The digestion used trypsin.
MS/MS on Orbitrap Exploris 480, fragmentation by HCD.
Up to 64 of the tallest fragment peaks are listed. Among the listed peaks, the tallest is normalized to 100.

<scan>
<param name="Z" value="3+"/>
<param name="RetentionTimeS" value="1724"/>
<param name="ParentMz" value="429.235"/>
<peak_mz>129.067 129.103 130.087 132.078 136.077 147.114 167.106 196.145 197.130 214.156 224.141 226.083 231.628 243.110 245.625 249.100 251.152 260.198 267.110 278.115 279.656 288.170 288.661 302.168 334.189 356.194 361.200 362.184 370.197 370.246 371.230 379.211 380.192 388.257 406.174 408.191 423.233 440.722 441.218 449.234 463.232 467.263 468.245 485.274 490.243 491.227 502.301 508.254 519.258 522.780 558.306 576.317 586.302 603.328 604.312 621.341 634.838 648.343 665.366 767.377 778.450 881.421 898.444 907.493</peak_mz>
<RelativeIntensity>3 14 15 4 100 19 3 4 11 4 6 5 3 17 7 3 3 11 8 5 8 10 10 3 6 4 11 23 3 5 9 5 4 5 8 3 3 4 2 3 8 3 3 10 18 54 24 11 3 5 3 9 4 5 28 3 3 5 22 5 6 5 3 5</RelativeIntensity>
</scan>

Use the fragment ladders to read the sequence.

A neutral mass of 1284.683 Da follows from the precursor at m/z 429.235 with charge 3+.

y ladder, starting at 19.018 for water plus a proton, read from the C-terminus:
y1 147.114: +128.096 = K
y2 260.198: +113.084 = L/I
y3 388.257: +128.059 = Q
y4 502.301: +114.044 = N
y5 665.366: +163.065 = Y
y6 778.450: +113.084 = L/I
y7 907.493: +129.043 = E
From the final y ion to the full peptide (MH+): 378.20 = a stretch of undetermined residues

Here is the b series, read from the N-terminus and starting from a proton (1.007):
b? 379.211: +378.204 = a stretch of undetermined residues
b? 508.254: +129.043 = E
b? 621.341: +113.087 = L/I
b? 898.444: +277.103 = tentatively N + Y, order unknown
Subtracting water and the last b ion from MH+: 369.24 = a stretch of undetermined residues

The steps fix [378.204 Da]ELYNQLK, where a mass stands for residues that they leave open. Mass does not tell L from I, so L stands for either.

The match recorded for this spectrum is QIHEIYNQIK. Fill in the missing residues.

378.204 = QIH (calculated 378.202)
Whole peptide: calculated 1284.683 Da, measured 1284.683.

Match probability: 99%
Peak identities: 129.103 -> y1-H2O+ | 130.087 -> y1-NH3+ | 136.077 -> Y immonium | 147.114 -> y1+ | 214.156 -> a2+ | 224.141 -> b2-H2O+ | 243.110 -> NQ internal | 245.625 -> b4-H2O++ | 249.100 -> HE-H2O internal | 251.152 -> IH internal | 260.198 -> y2+ | 267.110 -> HE internal | 278.115 -> YN internal | 302.168 -> b5-H2O++ | 356.194 -> NQI internal | 361.200 -> b3-H2O+ | 362.184 -> b3-NH3+ | 370.246 -> y3-H2O+ | 371.230 -> y3-NH3+ | 379.211 -> b3+ | 380.192 -> IHE internal | 388.257 -> y3+ | 406.174 -> YNQ internal | 423.233 -> prec-H2O+++ | 440.722 -> b7-H2O++ | 441.218 -> b7-NH3++ | 485.274 -> y4-NH3+ | 490.243 -> b4-H2O+ | 491.227 -> b4-NH3+ | 502.301 -> y4+ | 508.254 -> b4+ | 519.258 -> IYNQ internal | 522.780 -> y8++ | 603.328 -> b5-H2O+ | 604.312 -> b5-NH3+ | 621.341 -> b5+ | 648.343 -> y5-NH3+ | 665.366 -> y5+ | 767.377 -> b6-NH3+ | 778.450 -> y6+ | 881.421 -> b7-NH3+ | 898.444 -> b7+ | 907.493 -> y7+